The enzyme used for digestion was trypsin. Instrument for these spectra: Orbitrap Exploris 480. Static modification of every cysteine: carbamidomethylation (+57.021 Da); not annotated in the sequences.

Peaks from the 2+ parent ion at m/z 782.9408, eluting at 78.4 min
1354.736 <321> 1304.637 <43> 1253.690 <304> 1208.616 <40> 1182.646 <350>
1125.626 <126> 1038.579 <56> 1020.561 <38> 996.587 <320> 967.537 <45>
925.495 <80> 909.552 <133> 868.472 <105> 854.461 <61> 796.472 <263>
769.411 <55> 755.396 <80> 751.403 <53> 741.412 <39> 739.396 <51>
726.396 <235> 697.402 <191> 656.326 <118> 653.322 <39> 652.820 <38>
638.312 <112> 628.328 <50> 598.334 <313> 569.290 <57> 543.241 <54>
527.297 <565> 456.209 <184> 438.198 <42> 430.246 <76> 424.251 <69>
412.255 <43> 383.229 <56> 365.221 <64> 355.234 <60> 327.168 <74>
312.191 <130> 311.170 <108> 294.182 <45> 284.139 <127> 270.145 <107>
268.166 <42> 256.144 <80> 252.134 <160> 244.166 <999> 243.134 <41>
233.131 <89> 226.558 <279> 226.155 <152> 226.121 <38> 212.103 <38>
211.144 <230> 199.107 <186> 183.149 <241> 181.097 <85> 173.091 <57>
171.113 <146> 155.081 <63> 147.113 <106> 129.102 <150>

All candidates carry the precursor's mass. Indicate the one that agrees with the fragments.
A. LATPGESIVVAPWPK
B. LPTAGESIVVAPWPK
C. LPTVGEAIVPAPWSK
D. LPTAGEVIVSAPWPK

The answer is B. Counting the matched b and y ions gives 19 for A, 23 for B, 6 for C and 17 for D.

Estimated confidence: 99%
Peak annotations: 147.113 y1, 244.166 y2, 430.246 y3, 527.297 y4, 598.334 y5, 697.402 y6, 796.472 y7, 909.552 y8, 996.587 y9, 1125.626 y10, 1182.646 y11, 1253.690 y12, 1354.736 y13, 726.396 y14^2, 211.144 b2, 312.191 b3, 383.229 b4, 569.290 b6, 656.326 b7, 769.411 b8, 868.472 b9, 967.537 b10, 1038.579 b11, 129.102 y1-H2O, 226.155 y2-H2O, 294.182 b3-H2O, 365.221 b4-H2O, 638.312 b7-H2O, 751.403 b8-H2O, 1020.561 b11-H2O, 183.149 a2, 355.234 a4, 628.328 a7, 741.412 a8, 155.081 int TA-H2O, 171.113 int VA, 173.091 int TA, 181.097 int PT-H2O, 199.107 int PT, 252.134 int PTA-H2O, 256.144 int PW-CO, 268.166 int VAP, 270.145 int PTA, 284.139 int PW, 327.168 int PTAG, 456.209 int PTAGE, 543.241 int PTAGES